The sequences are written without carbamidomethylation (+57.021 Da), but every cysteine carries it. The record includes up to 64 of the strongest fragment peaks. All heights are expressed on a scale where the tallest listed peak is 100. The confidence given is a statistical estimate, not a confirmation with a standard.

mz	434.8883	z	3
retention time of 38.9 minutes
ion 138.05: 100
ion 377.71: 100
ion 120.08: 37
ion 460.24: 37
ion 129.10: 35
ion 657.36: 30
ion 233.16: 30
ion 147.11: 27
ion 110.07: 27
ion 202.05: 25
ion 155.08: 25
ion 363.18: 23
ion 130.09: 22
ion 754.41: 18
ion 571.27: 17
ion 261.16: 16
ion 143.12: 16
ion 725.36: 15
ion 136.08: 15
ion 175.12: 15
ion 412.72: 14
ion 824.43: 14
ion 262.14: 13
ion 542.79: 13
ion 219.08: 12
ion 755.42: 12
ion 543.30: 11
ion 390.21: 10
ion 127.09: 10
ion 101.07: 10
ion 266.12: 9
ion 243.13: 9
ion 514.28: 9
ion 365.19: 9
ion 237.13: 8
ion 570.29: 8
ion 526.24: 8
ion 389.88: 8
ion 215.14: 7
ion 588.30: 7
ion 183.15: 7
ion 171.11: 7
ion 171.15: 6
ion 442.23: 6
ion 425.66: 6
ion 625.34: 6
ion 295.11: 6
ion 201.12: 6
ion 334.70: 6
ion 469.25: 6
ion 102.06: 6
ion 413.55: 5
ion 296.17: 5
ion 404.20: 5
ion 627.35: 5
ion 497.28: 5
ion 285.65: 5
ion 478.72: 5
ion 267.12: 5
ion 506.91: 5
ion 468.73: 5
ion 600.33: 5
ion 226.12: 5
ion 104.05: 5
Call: AM(ox)FIVHQPTDK - 0.99
Molecular formula: C58H91N15O17S
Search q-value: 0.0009
From protein: Ribulose bisphosphate carboxylase small subunit, chloroplastic (RBCS, A0A176WD83)
Position in protein: 172-182
Precursor neutral mass: 1301.643 Da
Termini: one end was not made by the enzyme
Identified fragments: 101.07 (Imm-Q) | 104.05 (Imm-M) | 110.07 (Imm-H) | 120.08 (Imm-F) | 129.10 (y1-H2O) | 130.09 (y1-NH3) | 147.11 (y1) | 155.08 (b2-CH4SO) | 219.08 (b2) | 262.14 (y2) | 285.65 (y5-H2O++) | 363.18 (y3) | 365.19 (int VHQ) | 404.20 (y7-NH3++) | 412.72 (y7++) | 413.55 (precursor-CH4SO+++) | 442.23 (y4-H2O) | 460.24 (y4) | 497.28 (int FIVH) | 542.79 (y9++) | 570.29 (y5-H2O) | 571.27 (y5-NH3) | 588.30 (y5) | 725.36 (y6) | 824.43 (y7)

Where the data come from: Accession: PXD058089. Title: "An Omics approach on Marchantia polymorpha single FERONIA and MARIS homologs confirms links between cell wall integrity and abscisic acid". The biological source of the sample is Marchantia polymorpha. The sample: run type: fraction series; material: thallus with rhizoids; pooled conditions: Tak-1, Tak-2, Mpfer-1, Mpmri-1; extract: strong cation exchange fractionation; fraction: SCX fraction 7. Digest: trypsin. Mass spectrometer Q Exactive Plus, fragmentation HCD.